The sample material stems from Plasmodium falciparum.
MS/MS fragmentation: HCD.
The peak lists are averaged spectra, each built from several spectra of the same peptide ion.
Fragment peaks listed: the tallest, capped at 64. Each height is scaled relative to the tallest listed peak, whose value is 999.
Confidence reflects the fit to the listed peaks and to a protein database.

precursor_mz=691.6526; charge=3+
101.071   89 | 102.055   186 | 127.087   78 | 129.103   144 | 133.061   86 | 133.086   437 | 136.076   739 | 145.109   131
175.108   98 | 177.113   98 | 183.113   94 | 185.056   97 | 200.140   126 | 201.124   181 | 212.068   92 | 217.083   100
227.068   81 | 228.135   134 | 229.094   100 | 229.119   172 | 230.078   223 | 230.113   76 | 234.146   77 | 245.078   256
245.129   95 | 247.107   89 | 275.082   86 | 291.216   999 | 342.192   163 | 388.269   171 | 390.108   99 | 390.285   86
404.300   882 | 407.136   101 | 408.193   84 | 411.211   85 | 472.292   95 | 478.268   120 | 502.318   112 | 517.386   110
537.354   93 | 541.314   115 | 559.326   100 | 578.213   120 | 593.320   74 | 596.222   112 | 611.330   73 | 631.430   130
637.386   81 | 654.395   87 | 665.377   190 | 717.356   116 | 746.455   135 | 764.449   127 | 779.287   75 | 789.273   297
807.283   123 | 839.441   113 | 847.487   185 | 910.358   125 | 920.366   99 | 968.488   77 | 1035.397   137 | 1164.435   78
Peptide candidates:
1. (itraq4)-NT(ph)S(ph)SILDEYDNIIK(itraq4), medium, 75%
2. (itraq4)-NT(ph)SS(ph)ILDEYDNIIK(itraq4), very low, 15%
3. (itraq4)-NTS(ph)S(ph)ILDEYDNIIK(itraq4), very low, 5%
Identified fragments for the first candidate: 291.216 = y1; 404.300 = y2; 136.076 = immonium Y; 789.273 = b5-H2O; 102.055 = immonium E; 342.192 = b2-H3PO4; 1035.397 = b7; 746.455 = y5; 145.109 = tag ion; 631.430 = y4; 807.283 = b5; 596.222 = b4-H3PO4; 517.386 = y3; 920.366 = b6; 1164.435 = b8; 779.287 = a5